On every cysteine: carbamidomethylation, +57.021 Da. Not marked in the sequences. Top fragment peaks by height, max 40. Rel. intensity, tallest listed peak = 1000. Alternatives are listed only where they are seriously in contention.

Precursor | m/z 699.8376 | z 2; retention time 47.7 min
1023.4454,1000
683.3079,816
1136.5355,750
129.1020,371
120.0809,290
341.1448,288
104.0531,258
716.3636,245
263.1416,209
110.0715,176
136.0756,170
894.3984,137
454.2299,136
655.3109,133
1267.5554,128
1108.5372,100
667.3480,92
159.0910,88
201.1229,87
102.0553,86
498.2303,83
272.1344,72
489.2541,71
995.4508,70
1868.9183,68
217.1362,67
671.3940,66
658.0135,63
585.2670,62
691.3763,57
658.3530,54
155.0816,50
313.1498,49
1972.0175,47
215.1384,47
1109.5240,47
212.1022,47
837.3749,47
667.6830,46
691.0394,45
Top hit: RDPEGQPGGELML (high)
Chemical formula: C58H95N17O21S | Calculated mass: 1397.6609 Da | Precursor error: -0.2 ppm | Backbone bonds with an ion: 8 of 12 | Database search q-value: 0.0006 | Observed mass: 1397.661 Da | Order not shown by the fragments: R1-D2, P3-E4, G5-Q6, P7-G8
What each peak is: y2+ = 263.14, y7+ = 716.36, b2+ = 272.13, b4+ = 498.23, b6+ = 683.31, b8+ = 837.37, b9+ = 894.40, b10+ = 1023.45, b11+ = 1136.54, b12+ = 1267.56, y11-H2O+ = 1109.52, a6+ = 655.31, a10+ = 995.45, a11+ = 1108.54, internal PG = 155.08, internal PGG = 212.10, internal PGGE = 341.14, internal PGGEL = 454.23, internal PGGELM = 585.27, imm E = 102.06, imm M = 104.05

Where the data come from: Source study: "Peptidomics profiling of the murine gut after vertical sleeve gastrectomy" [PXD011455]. Biological source: Mus musculus. Sample details: extract: 80% acetonitrile supernatant, HLB solid phase extraction, reduced and alkylated peptides. The spectra come from peptides that were not subjected to protease digestion. Spectra were acquired on Q Exactive.